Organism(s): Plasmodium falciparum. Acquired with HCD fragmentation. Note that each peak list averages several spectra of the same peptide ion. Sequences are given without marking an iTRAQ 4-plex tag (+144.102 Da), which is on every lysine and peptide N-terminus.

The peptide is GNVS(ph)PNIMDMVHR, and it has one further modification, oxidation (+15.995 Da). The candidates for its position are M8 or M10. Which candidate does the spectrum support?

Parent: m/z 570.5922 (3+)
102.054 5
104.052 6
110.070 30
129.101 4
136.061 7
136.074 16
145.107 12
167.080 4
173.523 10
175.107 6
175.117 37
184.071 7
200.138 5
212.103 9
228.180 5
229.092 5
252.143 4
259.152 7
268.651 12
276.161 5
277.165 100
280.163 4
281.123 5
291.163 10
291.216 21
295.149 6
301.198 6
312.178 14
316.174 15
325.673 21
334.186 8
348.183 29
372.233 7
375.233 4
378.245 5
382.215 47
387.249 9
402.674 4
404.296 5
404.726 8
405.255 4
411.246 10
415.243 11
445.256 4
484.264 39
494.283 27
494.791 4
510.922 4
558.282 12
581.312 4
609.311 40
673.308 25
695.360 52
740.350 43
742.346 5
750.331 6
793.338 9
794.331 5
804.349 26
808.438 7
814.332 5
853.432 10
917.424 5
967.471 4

y4 at 558.282 and y5 at 673.308 can be matched with the modification on M10, but not with it on M8. The modification sits at M10, so the peptide is GNVS(ph)PNIMDM(ox)VHR.

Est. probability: 99%
Explained peaks: {"104.052": "Imm-M", "110.070": "Imm-H", "145.107": "intact tag", "175.117": "y1", "295.149": "y2-NH3", "312.178": "y2", "316.174": "b2", "387.249": "a3", "402.674": "y6²⁺", "411.246": "y3", "415.243": "b3", "484.264": "b4-H3PO4", "494.283": "y4-CH4SO", "558.282": "y4", "581.312": "b5-H3PO4", "609.311": "y5-CH4SO", "673.308": "y5", "695.360": "b6-H3PO4", "740.350": "y6-CH4SO", "793.338": "b6", "794.331": "b6 iso1", "804.349": "y6", "808.438": "b7-H3PO4", "853.432": "y7-CH4SO", "967.471": "y8-CH4SO"}